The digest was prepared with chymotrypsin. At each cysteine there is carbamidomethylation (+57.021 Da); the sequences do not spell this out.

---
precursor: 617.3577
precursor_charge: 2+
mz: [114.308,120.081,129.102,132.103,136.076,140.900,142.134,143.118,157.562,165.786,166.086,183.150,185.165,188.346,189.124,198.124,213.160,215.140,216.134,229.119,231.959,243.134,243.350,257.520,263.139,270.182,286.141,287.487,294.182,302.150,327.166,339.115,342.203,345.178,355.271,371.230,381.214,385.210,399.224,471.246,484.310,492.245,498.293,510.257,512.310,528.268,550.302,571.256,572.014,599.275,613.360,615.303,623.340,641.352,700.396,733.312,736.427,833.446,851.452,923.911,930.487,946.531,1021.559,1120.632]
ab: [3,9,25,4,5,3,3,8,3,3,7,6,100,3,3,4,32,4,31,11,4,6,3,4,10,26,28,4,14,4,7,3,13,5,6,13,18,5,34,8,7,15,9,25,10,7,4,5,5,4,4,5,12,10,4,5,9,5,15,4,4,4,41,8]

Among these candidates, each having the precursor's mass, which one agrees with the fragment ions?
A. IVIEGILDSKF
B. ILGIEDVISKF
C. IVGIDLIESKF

Chosen: C (IVGIDLIESKF). b and y ions matched: 7 for A, 5 for B and 12 for C.

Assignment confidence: almost certain, 99%
Peak assignments: 120.08: F immonium; 166.09: y1; 185.17: a2; 198.12: SK-H2O internal; 213.16: b2; 215.14: IE-CO internal; 216.13: SK internal; 229.12: ID internal; 243.13: IE internal; 270.18: b3; 286.14: GID internal; 294.18: y2; 327.17: ESK-H2O internal; 342.20: IDL internal; 345.18: ESK internal; 381.21: y3; 385.21: VGID internal; 399.22: GIDL internal; 471.25: DLIE internal; 492.25: y4-H2O; 498.29: b5; 510.26: y4; 623.34: y5; 736.43: y6; 833.45: y7-H2O; 851.45: y7; 946.53: y8-H2O; 1021.56: y9; 1120.63: y10